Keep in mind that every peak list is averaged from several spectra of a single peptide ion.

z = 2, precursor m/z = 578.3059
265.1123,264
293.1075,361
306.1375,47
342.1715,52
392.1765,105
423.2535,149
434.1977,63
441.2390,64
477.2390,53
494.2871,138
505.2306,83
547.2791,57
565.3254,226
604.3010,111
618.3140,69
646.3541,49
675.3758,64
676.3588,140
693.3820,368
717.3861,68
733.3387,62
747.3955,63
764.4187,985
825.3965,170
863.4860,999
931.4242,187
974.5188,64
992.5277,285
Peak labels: 423.2535 (y3 +YIK); 494.2871 (y4 +A); 565.3254 (y5 +A); 693.3820 (y6 +Q); 764.4187 (y7 +A); 863.4860 (y8 +V); 992.5277 (y9 +E); 293.1075 (b2 +YE); 392.1765 (b3 +V); 733.3387 (b7); 676.3588 (y6-NH3); 747.3955 (y7-NH3); 974.5188 (y9-H2O); 265.1123 (a2); 306.1375 (internal AAY); 342.1715 (internal AQAA); 434.1977 (internal QAAY)
Peptide call: YEVAQAAYIK
Match probability: 99%
Other contenders: none found
PTMs: none | Chemical formula: C54H82N12O16 | Matched intensity: 82% | Bond coverage: 7 of 9

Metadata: Source organism: Zea mays. Peptides were fragmented with CID.